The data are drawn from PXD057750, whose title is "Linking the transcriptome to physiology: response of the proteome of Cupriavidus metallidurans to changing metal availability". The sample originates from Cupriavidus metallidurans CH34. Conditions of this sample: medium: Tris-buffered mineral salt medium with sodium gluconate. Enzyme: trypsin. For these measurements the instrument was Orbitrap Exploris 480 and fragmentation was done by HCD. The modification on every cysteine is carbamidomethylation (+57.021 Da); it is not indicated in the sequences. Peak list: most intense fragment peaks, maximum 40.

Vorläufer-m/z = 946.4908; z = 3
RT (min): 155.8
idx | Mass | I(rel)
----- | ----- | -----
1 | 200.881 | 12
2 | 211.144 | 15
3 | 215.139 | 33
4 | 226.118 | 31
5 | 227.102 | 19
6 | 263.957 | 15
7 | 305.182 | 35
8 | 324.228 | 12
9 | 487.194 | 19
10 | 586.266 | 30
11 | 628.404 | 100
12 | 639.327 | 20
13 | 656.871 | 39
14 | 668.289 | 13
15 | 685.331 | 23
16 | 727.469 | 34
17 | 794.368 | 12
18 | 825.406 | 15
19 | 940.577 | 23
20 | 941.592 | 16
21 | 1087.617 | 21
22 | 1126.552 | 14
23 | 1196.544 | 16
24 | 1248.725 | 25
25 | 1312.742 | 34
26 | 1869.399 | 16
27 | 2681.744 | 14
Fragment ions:
mz,ion
305.182,y3
628.404,y6
727.469,y7
940.577,y9
1087.617,y10
1312.742,y12
656.871,y12 2+
215.139,b2
1248.725,y12-CH4SO
211.144,internal PL
226.118,internal PQ
227.102,internal PE
324.228,internal PLL
487.194,internal AWND
586.266,internal PQM[Oxidation]NV
685.331,internal PQM[Oxidation]NVV
Interpretation: TIAWNDPEIGIEWPQM[Oxidation]NVVPLLSAK (confidence 0.90)
Mods: oxidation on M16 | Chemical formula: C130H201N31O38S | Cleavages seen: 7 of 24 | Protein: dTDP-4-dehydrorhamnose 3,5-epimerase (rfbC, Q1LJS1) | Position in protein: 146-170 | Organism: Cupriavidus metallidurans | Order not fixed by the main ion series: T1-I2, A3-W13, P14-Q15, N17-V18, P20-L22, S23-K25